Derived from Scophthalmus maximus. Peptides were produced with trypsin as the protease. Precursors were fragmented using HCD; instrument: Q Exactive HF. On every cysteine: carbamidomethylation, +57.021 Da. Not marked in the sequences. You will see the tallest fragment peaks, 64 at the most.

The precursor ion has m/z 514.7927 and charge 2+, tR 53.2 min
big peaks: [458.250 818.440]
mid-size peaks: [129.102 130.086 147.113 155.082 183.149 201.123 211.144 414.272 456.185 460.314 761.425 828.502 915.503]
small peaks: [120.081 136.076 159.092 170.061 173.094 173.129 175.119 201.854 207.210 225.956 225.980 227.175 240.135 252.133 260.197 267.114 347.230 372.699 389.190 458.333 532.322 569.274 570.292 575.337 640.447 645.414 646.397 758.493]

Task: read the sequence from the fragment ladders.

Precursor: m/z 514.7927; charge: 2+; neutral mass: 1027.571 Da.

Beginning at water plus a proton (19.018), read the y ions from the C-terminus:
y1 147.113: +128.095 = K
y2 260.197: +113.084 = L/I
y3 347.230: +87.033 = S
y4 460.314: +113.084 = L/I
y5 575.337: +115.023 = D
y6 761.425: +186.088 = W
y7 818.440: +57.015 = G
y8 915.503: +97.063 = P
From: last y ion; to: whole peptide (MH+); difference: 113.08 = L/I

b series from the N-terminal end, starting value H+ (1.007):
b2 211.144: +210.137 = a gap that may be L/I + P (this step gives no order)
b(n) 569.274: +358.130 = an unresolved gap

matched_peptide = LPGWDISLK; calculated_mass = 1027.570 Da. Telling L from I takes more than these masses.

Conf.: 99%
Marked peaks: 129.10 (y1-18); 130.09 (y1-17); 147.11 (y1); 155.08 (PG internal); 159.09 (W immonium); 173.13 (IS-28 internal); 183.15 (a2); 201.12 (IS internal); 211.14 (b2); 260.20 (y2); 347.23 (y3); 372.70 (y6-17^2+); 456.19 (PGWD internal); 458.25 (y8^2+); 460.31 (y4); 569.27 (b5); 575.34 (y5); 761.43 (y6); 818.44 (y7); 915.50 (y8)